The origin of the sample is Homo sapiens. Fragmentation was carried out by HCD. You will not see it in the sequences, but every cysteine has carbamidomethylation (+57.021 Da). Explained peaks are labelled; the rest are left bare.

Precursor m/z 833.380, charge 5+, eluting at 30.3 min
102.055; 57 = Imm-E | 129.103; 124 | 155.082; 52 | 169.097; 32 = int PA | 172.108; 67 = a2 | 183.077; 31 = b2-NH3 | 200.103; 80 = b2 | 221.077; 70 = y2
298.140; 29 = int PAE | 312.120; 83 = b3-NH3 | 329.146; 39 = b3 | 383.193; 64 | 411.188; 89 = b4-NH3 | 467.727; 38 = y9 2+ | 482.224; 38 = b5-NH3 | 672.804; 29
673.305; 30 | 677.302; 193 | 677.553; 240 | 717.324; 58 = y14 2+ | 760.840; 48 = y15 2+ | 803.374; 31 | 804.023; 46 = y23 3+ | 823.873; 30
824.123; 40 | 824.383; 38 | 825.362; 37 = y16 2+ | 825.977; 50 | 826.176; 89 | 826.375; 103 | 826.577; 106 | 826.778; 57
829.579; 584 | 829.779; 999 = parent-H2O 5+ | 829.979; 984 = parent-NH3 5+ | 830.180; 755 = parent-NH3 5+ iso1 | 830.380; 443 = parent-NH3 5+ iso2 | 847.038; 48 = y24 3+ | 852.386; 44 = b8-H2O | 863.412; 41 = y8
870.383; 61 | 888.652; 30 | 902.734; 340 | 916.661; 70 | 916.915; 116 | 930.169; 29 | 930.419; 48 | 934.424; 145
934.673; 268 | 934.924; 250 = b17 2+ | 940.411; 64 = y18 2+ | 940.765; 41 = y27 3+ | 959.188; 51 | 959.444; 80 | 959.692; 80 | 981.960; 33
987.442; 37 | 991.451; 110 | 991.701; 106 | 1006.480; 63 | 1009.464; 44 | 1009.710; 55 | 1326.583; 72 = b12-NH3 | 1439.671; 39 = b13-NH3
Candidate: QAEVANQETKEDLPAEN(+0.98)GETKTEESPASDEAGEKEAKSD
Match confidence: 50%
Competing matches: QAEVANQETKEDLPAENGETKTEESPASDEAGEKEAKSD at M+1 25%; QAEVAN(+0.98)QETKEDLPAENGETKTEESPASDEAGEKEAKSD 10%; QAEVANQ(+0.98)ETKEDLPAENGETKTEESPASDEAGEKEAKSD 5%
From protein: Non-histone chromosomal protein HMG-14 (HMGN1, P05114) | Organism: Homo sapiens | Neutral mass: 4161.864 Da